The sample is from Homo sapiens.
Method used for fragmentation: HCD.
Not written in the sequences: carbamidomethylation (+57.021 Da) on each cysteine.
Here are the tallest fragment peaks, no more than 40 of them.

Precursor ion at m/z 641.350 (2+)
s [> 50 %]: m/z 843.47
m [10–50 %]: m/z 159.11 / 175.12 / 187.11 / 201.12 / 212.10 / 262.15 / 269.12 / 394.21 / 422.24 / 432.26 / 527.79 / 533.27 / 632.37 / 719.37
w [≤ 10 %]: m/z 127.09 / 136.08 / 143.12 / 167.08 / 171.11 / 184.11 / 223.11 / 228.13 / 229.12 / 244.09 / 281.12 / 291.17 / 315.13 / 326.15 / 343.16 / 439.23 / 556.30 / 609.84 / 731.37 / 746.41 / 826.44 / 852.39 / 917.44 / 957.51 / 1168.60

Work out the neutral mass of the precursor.
Result 1280.685 Da; calc: (m/z − 1.00728) × 2.

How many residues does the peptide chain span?
Its length is 13 residues.

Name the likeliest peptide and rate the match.
1) IGGPNPNSLSGIR: almost certain, 99%

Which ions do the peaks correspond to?
y8 = 843.47 | internal PN = 212.10 | y1 = 175.12 | internal SL = 201.12 | y4 = 432.26 | y10^2 = 527.79 | y6 = 632.37 | internal GPN = 269.12 | y9 = 957.51 | b3 = 228.13 | y7 = 746.41 | y12 = 1168.60 | b2 = 171.11 | internal NPN = 326.15 | a2 = 143.12 | b5 = 439.23 | y8-NH3 = 826.44 | y11^2 = 556.30 | internal PN-CO = 184.11

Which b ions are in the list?
b2, b3 and b5.